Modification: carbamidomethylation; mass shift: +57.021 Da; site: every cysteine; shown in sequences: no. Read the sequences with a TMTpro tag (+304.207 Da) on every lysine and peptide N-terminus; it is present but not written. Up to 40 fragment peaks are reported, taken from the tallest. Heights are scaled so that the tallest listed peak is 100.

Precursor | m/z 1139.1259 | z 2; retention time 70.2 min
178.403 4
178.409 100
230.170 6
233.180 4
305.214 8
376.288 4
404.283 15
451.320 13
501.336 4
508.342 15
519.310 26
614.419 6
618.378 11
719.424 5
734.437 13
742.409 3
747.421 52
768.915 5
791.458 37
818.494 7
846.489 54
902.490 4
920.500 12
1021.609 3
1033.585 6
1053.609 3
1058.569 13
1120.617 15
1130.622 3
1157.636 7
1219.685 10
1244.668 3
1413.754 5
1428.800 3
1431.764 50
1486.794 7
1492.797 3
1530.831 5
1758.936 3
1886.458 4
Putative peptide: VDVEVPDVSLEGPEGK
ID confidence: confident, 99%
Monoisotopic mass: 2276.2397 Da | Bonds covered: 13 of 15 | Organism: Homo sapiens | Precursor neutral mass: 2276.237 Da
Assigned peaks: 305.21 is whole tag; 376.29 is a(1); 404.28 is b(1); 451.32 is y(1); 508.34 is y(2); 519.31 is b(2); 618.38 is b(3); 719.42 is a(4); 734.44 is y(4); 747.42 is b(4); 791.46 is y(5); 818.49 is a(5); 846.49 is b(5); 902.49 is y(6)-H2O; 920.50 is y(6); 1033.59 is y(7); 1058.57 is b(7); 1120.62 is y(8); 1130.62 is p-NH3++; 1157.64 is b(8); 1219.69 is y(9); 1244.67 is b(9); 1413.75 is y(11)-H2O; 1431.76 is y(11); 1486.79 is b(11); 1530.83 is y(12); 1758.94 is y(14)

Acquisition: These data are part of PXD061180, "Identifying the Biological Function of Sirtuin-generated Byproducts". In terms of species, the sample is from Homo sapiens. Recorded for this sample: strain: HCT116; material: cell lysate; extract: soluble fraction after 48-58 °C heat gradient; multiplexed treatments: water control, O-acetyl-ADP-ribose, ADP-ribose, nicotinamide, NAD, AMP (1 mM each). Protease used: trypsin. Acquired on Orbitrap Fusion Lumos with HCD.